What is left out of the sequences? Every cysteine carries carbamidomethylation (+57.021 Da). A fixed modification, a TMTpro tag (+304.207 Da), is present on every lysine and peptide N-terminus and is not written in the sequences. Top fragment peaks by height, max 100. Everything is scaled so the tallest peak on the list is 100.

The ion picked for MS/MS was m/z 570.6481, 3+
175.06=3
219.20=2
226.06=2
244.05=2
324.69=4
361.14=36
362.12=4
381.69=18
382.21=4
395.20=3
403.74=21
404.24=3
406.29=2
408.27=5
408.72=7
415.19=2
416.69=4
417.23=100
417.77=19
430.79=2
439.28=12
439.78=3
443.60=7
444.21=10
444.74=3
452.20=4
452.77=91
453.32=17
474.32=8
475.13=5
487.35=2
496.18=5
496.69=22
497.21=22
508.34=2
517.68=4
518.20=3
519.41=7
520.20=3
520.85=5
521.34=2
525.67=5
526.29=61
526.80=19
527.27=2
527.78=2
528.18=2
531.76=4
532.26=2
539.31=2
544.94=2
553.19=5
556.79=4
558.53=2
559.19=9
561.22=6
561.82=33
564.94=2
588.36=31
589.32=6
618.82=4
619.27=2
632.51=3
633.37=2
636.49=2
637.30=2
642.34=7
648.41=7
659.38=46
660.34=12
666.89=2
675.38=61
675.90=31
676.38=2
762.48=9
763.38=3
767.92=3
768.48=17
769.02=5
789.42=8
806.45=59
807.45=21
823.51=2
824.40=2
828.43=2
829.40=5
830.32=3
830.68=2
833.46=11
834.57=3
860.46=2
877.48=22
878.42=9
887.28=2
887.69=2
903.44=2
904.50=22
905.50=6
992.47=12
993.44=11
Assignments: 175.06 -> y1 +R, 361.14 -> y2 +W, 474.32 -> y3 +L, 588.36 -> y4 +N, 659.38 -> y5 +A, 806.45 -> y6 +F, 403.74 -> y6++, 877.48 -> y7 +A, 439.28 -> y7++, 531.76 -> y9++ +NA, 406.29 -> b1 +T, 519.41 -> b2 +I, 648.41 -> b3 +E, 762.48 -> b4 +N, 381.69 -> b4++, 833.46 -> b5 +A, 417.23 -> b5++, 904.50 -> b6 +A, 452.77 -> b6++, 526.29 -> b7++ +F, 561.82 -> b8++ +A, 675.38 -> b10++ +NL, 768.48 -> b11++ +W, 642.34 -> y5-NH3, 444.21 -> b6-H2O++ or b6-NH3++, 362.12 -> y2 13C, 589.32 -> y4 13C, 660.34 -> y5 13C, 763.38 -> b4 13C, 807.45 -> y6 13C, 834.57 -> b5 13C, 878.42 -> y7 13C, 905.50 -> b6 13C
Candidates: {"TIENAAFANLWR": "confident, 99%"}
Modifications: only the fixed ones
Calculated mass: 1708.9221 Da
Intensity explained: 69%
Bond coverage: 11 of 11
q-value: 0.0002
Species: Streptomyces formicae
Order not shown by the fragments: none

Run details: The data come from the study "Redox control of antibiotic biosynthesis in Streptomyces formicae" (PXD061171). The sample under study is from Streptomyces formicae. Sample conditions: material: whole-cell biomass; medium: SFM agar; time: 5 days growth. The enzyme used for digestion was trypsin. Which instrument and fragmentation? Orbitrap Eclipse and CID. Low-resolution MS/MS; allow 0.5 m/z on fragment masses.